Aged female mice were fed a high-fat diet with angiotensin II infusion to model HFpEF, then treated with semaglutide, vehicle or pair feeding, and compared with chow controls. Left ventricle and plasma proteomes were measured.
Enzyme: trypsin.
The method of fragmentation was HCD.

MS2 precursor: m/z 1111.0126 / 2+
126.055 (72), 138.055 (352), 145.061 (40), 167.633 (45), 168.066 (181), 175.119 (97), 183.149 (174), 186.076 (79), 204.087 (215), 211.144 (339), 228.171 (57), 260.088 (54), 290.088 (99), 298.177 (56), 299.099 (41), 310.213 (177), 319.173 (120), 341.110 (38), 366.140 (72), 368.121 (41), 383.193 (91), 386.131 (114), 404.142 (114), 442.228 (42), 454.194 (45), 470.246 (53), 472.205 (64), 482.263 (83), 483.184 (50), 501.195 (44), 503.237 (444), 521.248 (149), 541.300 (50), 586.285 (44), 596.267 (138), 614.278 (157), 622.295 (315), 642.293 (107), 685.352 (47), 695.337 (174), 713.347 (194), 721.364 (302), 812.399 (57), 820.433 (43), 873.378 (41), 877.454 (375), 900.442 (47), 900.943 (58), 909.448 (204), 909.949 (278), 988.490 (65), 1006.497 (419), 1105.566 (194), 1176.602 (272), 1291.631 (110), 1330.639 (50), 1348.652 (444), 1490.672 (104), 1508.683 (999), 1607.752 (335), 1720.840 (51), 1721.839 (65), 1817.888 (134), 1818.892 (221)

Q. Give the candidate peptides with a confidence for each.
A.
1) GDSGSPLVC(cam)GDAVEGVVTW(ox)GSR (very likely, 90%)

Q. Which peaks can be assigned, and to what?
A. 175.119: y1, 319.173: y3, 521.248: y4, 622.295: y5, 721.364: y6, 820.433: y7, 877.454: y8, 1006.497: y9, 1105.566: y10, 1176.602: y11, 1291.631: y12, 1348.652: y13, 1508.683: y14, 1607.752: y15, 1720.840: y16, 1817.888: y17, 909.448: y17++, 260.088: b3, 404.142: b5, 501.195: b6, 614.278: b7, 713.347: b8, 873.378: b9, 503.237: y4-H2O, 988.490: y9-H2O, 1330.639: y13-H2O, 1490.672: y14-H2O, 900.442: y17-H2O++, 900.943: y17-NH3++, 299.099: b4-H2O, 386.131: b5-H2O, 483.184: b6-H2O, 596.267: b7-H2O, 695.337: b8-H2O, 145.061: a2, 586.285: a7, 685.352: a8, 183.149: int(PL-CO), 211.144: int(PL), 298.177: int(SPL), 310.213: int(PLV), 470.246: int(PLVC(cam)), 642.293: int(PLVC(cam)GD), 909.949: y17++ M+1, 1721.839: y16 M+1, 1818.892: y17 M+1

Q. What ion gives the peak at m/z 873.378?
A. The signal at m/z 873.378 is annotated b9: the first 9 residues (GDSGSPLVC), charge 1+.

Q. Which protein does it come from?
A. Complement factor D (Cfd, P03953), residues 207 to 228.

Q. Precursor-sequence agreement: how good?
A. The m/z calculates to 1111.0131, so the error is -0.5 ppm.

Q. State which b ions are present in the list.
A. b3, b5, b6, b7, b8 and b9.